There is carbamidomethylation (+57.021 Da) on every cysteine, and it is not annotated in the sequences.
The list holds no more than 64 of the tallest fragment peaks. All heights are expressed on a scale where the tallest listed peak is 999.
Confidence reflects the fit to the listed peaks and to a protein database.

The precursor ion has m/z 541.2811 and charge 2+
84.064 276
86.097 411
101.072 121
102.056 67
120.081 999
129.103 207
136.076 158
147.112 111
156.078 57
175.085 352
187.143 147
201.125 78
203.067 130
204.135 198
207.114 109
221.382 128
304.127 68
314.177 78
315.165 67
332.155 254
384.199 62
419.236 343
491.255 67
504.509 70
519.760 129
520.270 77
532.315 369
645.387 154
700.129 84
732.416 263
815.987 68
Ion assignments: 147.11 y1 +K | 204.14 y2 +G | 532.32 y5 +ISQ | 645.39 y6 +I | 732.42 y7 +S | 203.07 b2 +DS | 129.10 y1-H2O | 315.17 y3-NH3 | 201.13 internal-SI | 86.10 Imm-L/I | 101.07 Imm-Q | 120.08 Imm-F
ID: DSFSIISQGK
Confidence: confident
Calculated monoisotopic mass: 1080.5451 Da | Matched intensity: 54% | Cleavages seen: 6 of 9 | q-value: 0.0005 | Source protein: Chromosome partition protein Smc (smc, A0A0H2ZNG5) | Location: 136-145 | Precursor neutral mass: 1080.548 Da | Residues whose order the peaks leave open: D1-S2, I6-Q8

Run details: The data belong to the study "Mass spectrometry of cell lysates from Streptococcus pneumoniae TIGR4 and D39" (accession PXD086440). Species listed for the study: Streptococcus pneumoniae TIGR4 and Streptococcus pneumoniae D39. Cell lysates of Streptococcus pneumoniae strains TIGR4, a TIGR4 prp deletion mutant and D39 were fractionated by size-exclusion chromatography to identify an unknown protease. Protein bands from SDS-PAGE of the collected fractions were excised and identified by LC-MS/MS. Experimental condition: strain: TIGR4; genotype: wild type; material: cell lysate; extract: size-exclusion fractions 4-5, >10 kDa, SDS-PAGE band. Proteins were subjected to digestion with trypsin. Instrument of acquisition: Q Exactive HF.